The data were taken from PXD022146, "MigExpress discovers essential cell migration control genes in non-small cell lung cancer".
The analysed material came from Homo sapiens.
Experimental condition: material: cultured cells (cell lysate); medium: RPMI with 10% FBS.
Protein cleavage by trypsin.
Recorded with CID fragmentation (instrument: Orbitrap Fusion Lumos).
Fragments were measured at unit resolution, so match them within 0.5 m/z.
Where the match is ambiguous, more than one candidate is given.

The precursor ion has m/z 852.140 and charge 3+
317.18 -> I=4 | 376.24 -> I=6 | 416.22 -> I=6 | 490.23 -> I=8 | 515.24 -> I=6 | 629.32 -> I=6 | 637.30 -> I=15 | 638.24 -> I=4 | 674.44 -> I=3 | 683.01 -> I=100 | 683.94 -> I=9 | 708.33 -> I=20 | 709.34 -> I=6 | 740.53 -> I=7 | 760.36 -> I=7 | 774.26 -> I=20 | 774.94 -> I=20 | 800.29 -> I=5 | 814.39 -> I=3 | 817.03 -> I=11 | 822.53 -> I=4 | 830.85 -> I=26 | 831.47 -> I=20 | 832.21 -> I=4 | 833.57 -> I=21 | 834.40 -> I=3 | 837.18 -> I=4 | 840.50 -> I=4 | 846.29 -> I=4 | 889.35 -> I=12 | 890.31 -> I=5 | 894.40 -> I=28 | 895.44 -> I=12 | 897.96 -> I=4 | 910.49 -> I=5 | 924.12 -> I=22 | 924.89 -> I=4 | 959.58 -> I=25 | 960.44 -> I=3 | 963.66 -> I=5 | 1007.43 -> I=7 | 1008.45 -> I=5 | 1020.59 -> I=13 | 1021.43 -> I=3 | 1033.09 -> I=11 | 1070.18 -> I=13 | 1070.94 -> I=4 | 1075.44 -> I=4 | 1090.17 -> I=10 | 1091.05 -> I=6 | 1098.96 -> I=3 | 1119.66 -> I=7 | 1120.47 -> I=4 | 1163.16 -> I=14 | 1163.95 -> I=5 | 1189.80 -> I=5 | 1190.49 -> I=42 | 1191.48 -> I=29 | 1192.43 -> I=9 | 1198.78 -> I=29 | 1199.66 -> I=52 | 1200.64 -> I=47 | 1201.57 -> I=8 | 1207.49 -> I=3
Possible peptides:
- [TMT6plex]-SVVNMEWDK[TMT6plex]IWAFNK[TMT6plex] [probable, 90%]
Modifications: a TMT 6/10/11-plex tag on the N-terminus, a TMT 6/10/11-plex tag on K9 and a TMT 6/10/11-plex tag on K15
Formula: C111[13C]12H187N24[15N]3O29S
Calculated mass: 2553.4022 Da
Bond coverage: 14 of 14
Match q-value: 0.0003
Order not fixed by the main ion series: none
Annotated peaks:
317.18: b1
376.24: y1
416.22: b2
490.23: y2
515.24: b3
629.32: b4
637.30: y3
638.24: y3 M+1
683.01: y7^2
708.33: y4
709.34: y4 M+1
740.53: y8^2
760.36: b5
774.26: b9^2
830.85: b10^2
833.57: y9^2
889.35: b6
890.31: b6 M+1
894.40: y5
895.44: y5 M+1
897.96: y10^2
924.12: b11^2
959.58: b12^2
963.66: y11^2
1007.43: y6
1008.45: y6 M+1
1020.59: y12^2
1033.09: b13^2
1070.18: y13^2
1075.44: b7
1090.17: b14^2
1119.66: y14^2
1190.49: b8
1191.48: b8 M+1